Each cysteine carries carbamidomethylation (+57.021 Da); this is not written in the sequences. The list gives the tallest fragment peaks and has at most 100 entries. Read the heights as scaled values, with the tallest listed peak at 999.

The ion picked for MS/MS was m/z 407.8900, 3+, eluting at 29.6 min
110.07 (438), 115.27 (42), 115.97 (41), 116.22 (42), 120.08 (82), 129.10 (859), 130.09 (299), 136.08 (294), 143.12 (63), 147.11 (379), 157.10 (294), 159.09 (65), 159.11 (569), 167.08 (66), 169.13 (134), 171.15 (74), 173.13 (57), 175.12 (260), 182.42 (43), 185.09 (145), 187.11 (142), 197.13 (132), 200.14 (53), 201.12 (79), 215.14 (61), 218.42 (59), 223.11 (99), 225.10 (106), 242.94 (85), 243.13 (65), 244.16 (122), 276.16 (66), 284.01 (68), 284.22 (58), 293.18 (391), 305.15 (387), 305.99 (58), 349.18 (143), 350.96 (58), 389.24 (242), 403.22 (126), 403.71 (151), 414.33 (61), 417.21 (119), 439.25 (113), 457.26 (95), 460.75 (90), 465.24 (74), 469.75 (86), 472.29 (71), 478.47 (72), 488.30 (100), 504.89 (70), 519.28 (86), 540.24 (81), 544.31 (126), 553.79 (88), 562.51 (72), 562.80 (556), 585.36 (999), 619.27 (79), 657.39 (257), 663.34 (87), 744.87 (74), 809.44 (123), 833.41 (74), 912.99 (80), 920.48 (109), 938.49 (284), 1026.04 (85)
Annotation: y1 +K at 147.11 | y2 +E at 276.16 | y3 +L at 389.24 | y4 +V at 488.30 | y5 +P at 585.36 | y5 2+ at 293.18 | y7 +SH at 809.44 | y8 +E at 938.49 | y8 2+ at 469.75 | y9 2+ +V at 519.28 | y10 2+ +S at 562.80 | b2 +PS at 185.09 | b8 at 833.41 | b8 2+ at 417.21 | y1-H2O at 129.10 | y1-NH3 at 130.09 | y8-H2O at 920.48 | y10-H2O 2+ at 553.79 | b2-H2O at 167.08 | b6-H2O at 619.27 | a2 at 157.10 | int(SV-CO) at 159.11 | int(PV-CO) at 169.13 | int(SV) at 187.11 | int(PV) at 197.13 | int(LE-CO) at 215.14 | int(SH) at 225.10 | int(LE) at 243.13 | H immonium at 110.07
What it could be: {"PSVESHPVLEK": 0.90}
Mods: none; Chemical formula: C54H88N14O18; Theoretical neutral mass: 1220.6401 Da; Explained intensity: 63%; Source protein: YTH domain-containing family protein 1 (YTHDF1, Q9BYJ9); Location: 360-370; Organism: Homo sapiens

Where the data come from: Source species: Homo sapiens. The fragmentation method was HCD.